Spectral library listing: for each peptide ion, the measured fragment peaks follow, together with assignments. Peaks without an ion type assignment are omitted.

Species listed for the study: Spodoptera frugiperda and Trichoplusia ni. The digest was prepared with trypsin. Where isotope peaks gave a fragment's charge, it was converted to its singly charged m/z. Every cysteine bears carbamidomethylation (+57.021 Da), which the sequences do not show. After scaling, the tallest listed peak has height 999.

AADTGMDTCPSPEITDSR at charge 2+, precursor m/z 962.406
115.087 46 a2+
133.043 28 immonium C(cam)
143.082 72 b2+
158.092 16 y1-NH3+
159.076 23 internal TG
175.119 88 y1+
185.092 19 internal PS
189.069 21 internal GM
189.087 39 internal DT-CO
199.071 26 internal DT-H2O
199.108 13 internal PE-CO
217.082 111 internal DT
227.101 22 internal PE
230.113 23 a3+
243.133 16 internal EI
245.124 15 y2-NH3+
247.075 13 internal MD
256.093 54 internal DTG-H2O
258.109 101 b3+
262.151 621 y2+
274.102 33 internal DTG
288.119 27 internal ADT
290.118 30 internal TGM
296.123 24 internal SPE-H2O
304.096 27 internal GMD
314.132 30 internal SPE
341.143 17 b4-H2O+
345.143 17 internal ADTG
359.155 84 b4+
377.111 18 internal DTC
377.180 55 y3+
398.168 42 b5-H2O+
405.143 108 internal DTGM
411.188 27 internal PSPE
416.178 87 b5+
478.226 129 y4+
524.275 13 internal PSPEI
529.209 31 b6-H2O+
547.222 41 b6+
556.262 12 internal PEITD
591.308 107 y5+
644.230 23 b7-H2O+
662.240 23 b7+
720.352 14 y6+
745.286 40 b8-H2O+
763.295 24 b8+
800.380 18 y7-NH3+
817.404 290 y7+
904.435 54 y8+
905.307 18 b9-H2O+
923.325 11 b9+
983.476 71 y9-H2O+
1001.490 999 y9+
1143.513 13 y10-H2O+
1144.498 24 y10-NH3+
1161.520 273 y10+
1244.556 17 y11-H2O+
1262.568 272 y11+
1359.587 16 y12-H2O+
1360.573 21 y12-NH3+
1377.596 241 y12+
1508.634 68 y13+
1565.652 94 y14+
Chance of being right: 99%